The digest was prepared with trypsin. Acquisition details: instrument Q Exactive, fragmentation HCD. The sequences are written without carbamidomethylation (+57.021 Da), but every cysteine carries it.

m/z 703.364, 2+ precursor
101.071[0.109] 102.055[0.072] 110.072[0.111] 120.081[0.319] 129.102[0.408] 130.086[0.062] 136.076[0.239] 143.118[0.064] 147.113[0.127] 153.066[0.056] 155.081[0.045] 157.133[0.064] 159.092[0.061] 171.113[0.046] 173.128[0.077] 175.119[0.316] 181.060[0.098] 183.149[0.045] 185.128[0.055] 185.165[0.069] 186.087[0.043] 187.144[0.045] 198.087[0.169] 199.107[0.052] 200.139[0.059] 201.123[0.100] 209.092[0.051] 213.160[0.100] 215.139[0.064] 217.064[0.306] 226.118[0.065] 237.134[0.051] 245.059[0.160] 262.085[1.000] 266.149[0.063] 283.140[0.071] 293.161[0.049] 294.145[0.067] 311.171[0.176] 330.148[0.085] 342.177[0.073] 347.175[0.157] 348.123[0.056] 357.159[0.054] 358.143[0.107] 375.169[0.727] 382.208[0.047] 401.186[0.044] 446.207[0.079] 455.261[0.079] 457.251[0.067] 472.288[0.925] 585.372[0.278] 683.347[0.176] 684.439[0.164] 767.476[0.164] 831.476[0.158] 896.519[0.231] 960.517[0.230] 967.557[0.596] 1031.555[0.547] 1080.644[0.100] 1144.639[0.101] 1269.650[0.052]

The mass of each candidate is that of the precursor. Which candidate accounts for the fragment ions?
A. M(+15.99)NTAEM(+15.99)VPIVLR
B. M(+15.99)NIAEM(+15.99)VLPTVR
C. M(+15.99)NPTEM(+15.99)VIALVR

Choice B (M(+15.99)NIAEM(+15.99)VLPTVR).

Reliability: 99%
Labelled peaks:
b(2)	262.085
y(4)	472.288
b(3)	375.169
y(9)-CH4SO	967.557
y(9)	1031.555
y(1)	175.119
y(5)	585.372
y(8)-CH4SO	896.519
y(8)	960.517
b(3)-CH4SO	311.171
b(2)-CH4SO	198.087
y(7)-CH4SO	767.476
y(6)	684.439
b(2)-NH3	245.059
y(7)	831.476
a(3)	347.175
b(3)-NH3	358.143
y(10)	1144.639
int. TV	201.123
int. VL	213.160
y(10)-CH4SO	1080.644
b(4)	446.207
y(4)-NH3	455.261
int. TV-CO	173.128
E immonium	102.055
int. VL-CO	185.165
int. IA-CO	157.133
int. AEM(+15.99)	348.123
int. IA	185.128
b(3)-H2O	357.159
int. PT	199.107
b(4)-CH4SO	382.208
int. PT-CO	171.113